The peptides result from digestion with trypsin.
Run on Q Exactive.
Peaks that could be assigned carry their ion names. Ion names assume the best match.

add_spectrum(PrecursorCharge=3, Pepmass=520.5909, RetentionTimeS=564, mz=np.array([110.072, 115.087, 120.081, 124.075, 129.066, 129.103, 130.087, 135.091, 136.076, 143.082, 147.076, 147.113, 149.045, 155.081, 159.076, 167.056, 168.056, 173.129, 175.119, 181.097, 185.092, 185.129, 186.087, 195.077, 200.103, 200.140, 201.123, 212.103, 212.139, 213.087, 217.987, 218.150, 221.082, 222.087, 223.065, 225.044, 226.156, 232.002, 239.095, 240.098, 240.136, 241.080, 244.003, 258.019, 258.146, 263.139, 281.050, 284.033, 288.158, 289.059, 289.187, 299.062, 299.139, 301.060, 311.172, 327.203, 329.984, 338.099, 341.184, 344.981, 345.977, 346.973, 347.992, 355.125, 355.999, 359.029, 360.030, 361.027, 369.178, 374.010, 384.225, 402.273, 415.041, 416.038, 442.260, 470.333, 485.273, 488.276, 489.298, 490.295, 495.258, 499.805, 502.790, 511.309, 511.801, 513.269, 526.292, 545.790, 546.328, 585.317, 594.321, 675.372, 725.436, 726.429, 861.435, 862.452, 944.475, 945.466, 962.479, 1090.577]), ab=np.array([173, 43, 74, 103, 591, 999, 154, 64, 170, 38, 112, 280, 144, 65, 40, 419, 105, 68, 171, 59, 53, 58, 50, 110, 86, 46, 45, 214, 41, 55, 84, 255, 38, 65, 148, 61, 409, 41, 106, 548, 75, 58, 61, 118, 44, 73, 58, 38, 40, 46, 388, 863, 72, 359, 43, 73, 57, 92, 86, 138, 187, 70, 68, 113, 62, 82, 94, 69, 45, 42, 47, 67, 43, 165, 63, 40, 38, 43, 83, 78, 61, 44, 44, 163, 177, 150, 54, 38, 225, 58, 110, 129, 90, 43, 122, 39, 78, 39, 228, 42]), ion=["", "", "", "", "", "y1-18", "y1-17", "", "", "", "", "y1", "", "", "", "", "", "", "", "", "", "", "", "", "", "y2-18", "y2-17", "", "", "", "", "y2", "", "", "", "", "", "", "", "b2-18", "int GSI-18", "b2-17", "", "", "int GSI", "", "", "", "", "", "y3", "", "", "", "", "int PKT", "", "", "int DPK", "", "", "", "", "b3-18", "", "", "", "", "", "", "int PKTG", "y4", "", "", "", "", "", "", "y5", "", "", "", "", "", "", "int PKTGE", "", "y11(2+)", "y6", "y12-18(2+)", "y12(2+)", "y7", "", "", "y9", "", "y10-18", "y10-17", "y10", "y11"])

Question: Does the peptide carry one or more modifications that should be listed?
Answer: Nope.

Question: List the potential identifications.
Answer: EQDPKTGEEGSIAAK (confident)

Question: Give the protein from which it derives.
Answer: Putative Nitrite oxidoreductase, cytochrome c containing membrane subunit (NITMOv2_3640, A0A0K2GHE3), residues 397 to 411.